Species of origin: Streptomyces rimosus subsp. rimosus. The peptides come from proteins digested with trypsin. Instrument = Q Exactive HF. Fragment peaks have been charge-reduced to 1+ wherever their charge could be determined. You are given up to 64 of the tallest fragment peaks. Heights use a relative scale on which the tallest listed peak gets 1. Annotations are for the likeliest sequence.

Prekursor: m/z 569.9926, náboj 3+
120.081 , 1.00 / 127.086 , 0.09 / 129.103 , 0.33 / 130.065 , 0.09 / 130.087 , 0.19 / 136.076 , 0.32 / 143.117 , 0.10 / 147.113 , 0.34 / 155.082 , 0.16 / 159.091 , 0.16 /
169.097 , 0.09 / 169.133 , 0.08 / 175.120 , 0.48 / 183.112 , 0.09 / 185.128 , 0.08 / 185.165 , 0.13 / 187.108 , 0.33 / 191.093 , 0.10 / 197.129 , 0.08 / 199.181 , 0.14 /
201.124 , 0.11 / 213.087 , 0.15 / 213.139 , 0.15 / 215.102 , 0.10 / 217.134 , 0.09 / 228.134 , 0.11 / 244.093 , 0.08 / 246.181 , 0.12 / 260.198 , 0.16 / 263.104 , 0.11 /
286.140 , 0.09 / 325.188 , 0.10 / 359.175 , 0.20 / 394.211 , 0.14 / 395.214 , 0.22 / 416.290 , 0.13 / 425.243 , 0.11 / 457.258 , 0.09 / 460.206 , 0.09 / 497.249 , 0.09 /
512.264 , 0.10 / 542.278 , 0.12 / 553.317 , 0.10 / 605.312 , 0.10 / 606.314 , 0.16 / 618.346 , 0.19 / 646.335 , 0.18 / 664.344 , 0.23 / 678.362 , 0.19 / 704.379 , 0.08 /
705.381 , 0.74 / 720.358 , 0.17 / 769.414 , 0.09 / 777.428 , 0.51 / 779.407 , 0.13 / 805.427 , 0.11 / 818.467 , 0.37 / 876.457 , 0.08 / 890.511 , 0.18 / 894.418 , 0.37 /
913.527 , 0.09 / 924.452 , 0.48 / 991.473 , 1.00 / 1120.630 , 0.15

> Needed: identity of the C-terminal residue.
The residue is lysine (K).

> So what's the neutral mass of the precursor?
(m/z − 1.00728) × 3 = 1706.956 Da.

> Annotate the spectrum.
147.113 y1 +K, 246.181 y2 +V, 416.290 y4 +GL, 618.346 y6 +SD, 705.381 y7 +S, 818.467 y8 +L, 197.129 b2 +VP, 664.344 b7, 777.428 b8 +L, 890.511 b9 +L, 129.103 y1-H2O, 130.087 y1-NH3, 913.527 y9-H2O, 646.335 b7-H2O, 169.133 a2, 286.140 internal DGL

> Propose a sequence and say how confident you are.
VPHATSALLLSSDGLVK
Match confidence: almost certain

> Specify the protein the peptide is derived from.
Roadblock/LC7 domain protein (SRIMR7_05655, A0ABY3YV11), residues 31 to 47.